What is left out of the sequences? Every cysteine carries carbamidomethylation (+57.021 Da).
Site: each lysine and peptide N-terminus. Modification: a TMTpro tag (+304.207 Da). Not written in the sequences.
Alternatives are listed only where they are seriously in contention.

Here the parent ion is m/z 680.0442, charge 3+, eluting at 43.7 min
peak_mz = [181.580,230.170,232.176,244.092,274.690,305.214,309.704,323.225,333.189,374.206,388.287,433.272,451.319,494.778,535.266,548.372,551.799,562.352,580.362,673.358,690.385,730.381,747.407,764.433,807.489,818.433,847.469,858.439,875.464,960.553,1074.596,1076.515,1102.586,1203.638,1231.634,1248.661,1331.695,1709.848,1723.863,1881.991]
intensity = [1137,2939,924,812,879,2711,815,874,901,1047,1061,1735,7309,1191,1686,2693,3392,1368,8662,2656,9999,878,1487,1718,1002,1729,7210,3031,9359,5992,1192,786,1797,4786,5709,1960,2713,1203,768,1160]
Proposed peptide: RGGDGQINEQVEK (99%)
Molecular formula: C73[13C]14H146N22[15N]4O29 | Calculated monoisotopic mass: 2037.1100 Da | Precursor mass error: +0.4 ppm | Bonds covered: 8 of 12 | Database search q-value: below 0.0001 | Protein: Peroxisomal membrane protein PEX14 (Pex14, Q9R0A0) | Protein positions: 350-362 | Organism: Mus musculus | Order taken from the database: R1-D4, Q10-V11
Marked peaks:
244.092 → int. NE
305.214 → whole tag
374.206 → b5²⁺
451.319 → y1
494.778 → b7²⁺
551.799 → b8²⁺
562.352 → y2-H2O
580.362 → y2
673.358 → b4-NH3
690.385 → b4
730.381 → b5-NH3
747.407 → b5
807.489 → y4
847.469 → a6
858.439 → b6-NH3
875.464 → b6
1074.596 → a8
1102.586 → b8
1203.638 → a9
1231.634 → b9

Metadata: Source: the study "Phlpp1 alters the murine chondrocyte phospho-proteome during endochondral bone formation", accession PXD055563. The sample originates from Mus musculus. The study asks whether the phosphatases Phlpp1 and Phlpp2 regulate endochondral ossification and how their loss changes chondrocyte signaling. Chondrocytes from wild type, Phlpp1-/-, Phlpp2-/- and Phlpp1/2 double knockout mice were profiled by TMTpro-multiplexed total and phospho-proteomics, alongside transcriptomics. Protein cleavage by trypsin. MS instrument: Orbitrap Fusion Lumos.